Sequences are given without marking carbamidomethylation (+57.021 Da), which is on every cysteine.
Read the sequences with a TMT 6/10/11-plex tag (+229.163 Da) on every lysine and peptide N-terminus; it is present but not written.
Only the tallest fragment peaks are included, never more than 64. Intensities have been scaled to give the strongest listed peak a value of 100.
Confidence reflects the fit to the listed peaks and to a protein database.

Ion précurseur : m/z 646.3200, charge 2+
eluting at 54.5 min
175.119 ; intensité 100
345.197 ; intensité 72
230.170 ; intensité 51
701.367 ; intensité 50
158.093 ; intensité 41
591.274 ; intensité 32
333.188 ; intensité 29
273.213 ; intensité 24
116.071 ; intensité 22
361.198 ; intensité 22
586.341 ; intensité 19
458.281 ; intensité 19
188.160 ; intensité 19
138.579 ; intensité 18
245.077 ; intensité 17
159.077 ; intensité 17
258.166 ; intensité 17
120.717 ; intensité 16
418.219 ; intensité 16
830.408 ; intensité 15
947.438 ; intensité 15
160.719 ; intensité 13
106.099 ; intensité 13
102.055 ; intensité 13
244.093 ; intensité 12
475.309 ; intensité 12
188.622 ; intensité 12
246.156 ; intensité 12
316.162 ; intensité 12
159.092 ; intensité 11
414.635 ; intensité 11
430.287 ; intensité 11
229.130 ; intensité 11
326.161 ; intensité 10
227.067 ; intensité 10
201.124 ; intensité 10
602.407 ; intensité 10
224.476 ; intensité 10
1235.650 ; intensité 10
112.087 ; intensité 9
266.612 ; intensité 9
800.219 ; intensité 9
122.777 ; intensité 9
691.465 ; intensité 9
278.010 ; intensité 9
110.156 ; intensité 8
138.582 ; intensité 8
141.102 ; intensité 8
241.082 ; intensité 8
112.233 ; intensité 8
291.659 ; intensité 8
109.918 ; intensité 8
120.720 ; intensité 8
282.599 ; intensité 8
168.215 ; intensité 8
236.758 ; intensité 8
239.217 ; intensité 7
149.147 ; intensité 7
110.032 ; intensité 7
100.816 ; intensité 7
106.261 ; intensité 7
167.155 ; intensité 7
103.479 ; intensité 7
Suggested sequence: DLQDEESAR, probability 0.99
Modified residues: only the fixed ones | Molecular formula: C49[13C]4H87N14[15N]O22 | Error: -0.0 ppm | Share of listed intensity explained: 55% | Bond coverage: 8 of 8 | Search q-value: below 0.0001 | Species: Drosophila melanogaster | Observed mass: 1290.625 Da | Order not shown by the fragments: none
Peak labels: imm. E = 102.055, imm. R-NH3 = 112.087, y1-NH3 = 158.093, internal-SA = 159.077, y1 = 175.119, internal-DE-H2O = 227.067, y2-NH3 = 229.130, cleaved tag = 230.170, internal-QD = 244.093, internal-DE = 245.077, y2 = 246.156, y3-NH3 = 316.162, y3 = 333.188, b1 = 345.197, a2 = 430.287, b2 = 458.281, b3 = 586.341, y5 = 591.274, b4 = 701.367, b5 = 830.408, y8 = 947.438

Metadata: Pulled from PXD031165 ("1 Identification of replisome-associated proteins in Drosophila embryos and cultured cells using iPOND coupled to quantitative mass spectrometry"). Sample from Drosophila melanogaster. Sample details: material: whole embryos; time: 3-5 h after egg laying (post-MZT); extract: iPOND streptavidin pull-down of EdU-labelled nascent chromatin; multiplexed conditions: EdU pulse and thymidine chase replicates. Digestion of the proteins employed trypsin. Frag. method: HCD.